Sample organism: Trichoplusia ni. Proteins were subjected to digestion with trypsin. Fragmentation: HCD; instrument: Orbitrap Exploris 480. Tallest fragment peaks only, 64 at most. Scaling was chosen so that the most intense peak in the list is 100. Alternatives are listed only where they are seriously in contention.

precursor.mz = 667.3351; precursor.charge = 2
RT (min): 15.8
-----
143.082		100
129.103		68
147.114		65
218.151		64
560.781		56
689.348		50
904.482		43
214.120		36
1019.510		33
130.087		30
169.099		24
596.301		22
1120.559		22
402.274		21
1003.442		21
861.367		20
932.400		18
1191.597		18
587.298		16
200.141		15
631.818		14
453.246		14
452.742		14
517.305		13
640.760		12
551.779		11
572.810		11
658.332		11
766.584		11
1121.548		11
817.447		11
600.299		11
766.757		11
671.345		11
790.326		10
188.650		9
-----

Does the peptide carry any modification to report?
None.

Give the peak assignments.
y1 = 147.114, y2 = 218.151, y4 = 402.274, y5 = 517.305, y7 = 689.348, y8 = 817.447, y9 = 904.482, y9(2+) = 452.742, y10 = 1019.510, y11 = 1120.559, y11(2+) = 560.781, y12 = 1191.597, y12(2+) = 596.301, y13(2+) = 631.818, b2 = 143.082, b3 = 214.120, b10 = 932.400, b11 = 1003.442, y1-H2O = 129.103, y1-NH3 = 130.087, y2-H2O = 200.141, y7-H2O = 671.345, y11-H2O(2+) = 551.779, y12-H2O(2+) = 587.298, parent-H2O(2+) = 658.332, y9(2+) M+1 = 453.246

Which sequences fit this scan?
AAATDSKGDDALAK (very high)